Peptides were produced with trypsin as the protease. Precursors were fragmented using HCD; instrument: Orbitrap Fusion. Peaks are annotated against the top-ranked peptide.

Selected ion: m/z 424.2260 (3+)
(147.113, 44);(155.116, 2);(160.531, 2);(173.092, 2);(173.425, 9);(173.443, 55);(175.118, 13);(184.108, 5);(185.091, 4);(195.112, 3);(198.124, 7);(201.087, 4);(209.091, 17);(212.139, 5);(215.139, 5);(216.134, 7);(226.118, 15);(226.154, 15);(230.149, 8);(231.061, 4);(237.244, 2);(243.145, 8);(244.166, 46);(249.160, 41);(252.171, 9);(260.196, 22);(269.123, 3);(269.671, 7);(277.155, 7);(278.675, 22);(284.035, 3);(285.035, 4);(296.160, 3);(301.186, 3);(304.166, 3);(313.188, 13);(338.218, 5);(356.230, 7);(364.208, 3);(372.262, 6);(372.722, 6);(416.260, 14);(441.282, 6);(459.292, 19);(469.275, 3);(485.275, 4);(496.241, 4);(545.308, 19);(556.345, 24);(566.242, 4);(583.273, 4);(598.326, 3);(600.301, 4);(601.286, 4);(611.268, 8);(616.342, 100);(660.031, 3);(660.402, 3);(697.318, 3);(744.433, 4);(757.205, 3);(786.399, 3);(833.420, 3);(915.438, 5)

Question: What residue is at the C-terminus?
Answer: Lysine, written K.

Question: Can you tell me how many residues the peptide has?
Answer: It has 11 residues.

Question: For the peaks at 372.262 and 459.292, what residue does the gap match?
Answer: The residue mass of serine (S) is 87.032, which matches the gap of 87.030.

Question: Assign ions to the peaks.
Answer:
ion	m/z
y1	147.113
b2-NH3	226.118
y2-H2O	226.154
y4++	230.149
b2	243.145
y2	244.166
y5-H2O++	269.671
y5++	278.675
internal PSK	313.188
b3-H2O	338.218
b3	356.230
y3	372.262
y4-H2O	441.282
y4	459.292
b4	485.275
y5	556.345
b5-NH3	583.273
b5	600.301
b6-H2O	697.318
y7	786.399
y8	915.438

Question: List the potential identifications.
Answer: NKIEDDPSKPK
ID confidence: very high

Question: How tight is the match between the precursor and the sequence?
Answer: The error is -0.2 ppm relative to the theoretical m/z of 424.2261.

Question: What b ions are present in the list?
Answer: b2, b3, b4 and b5.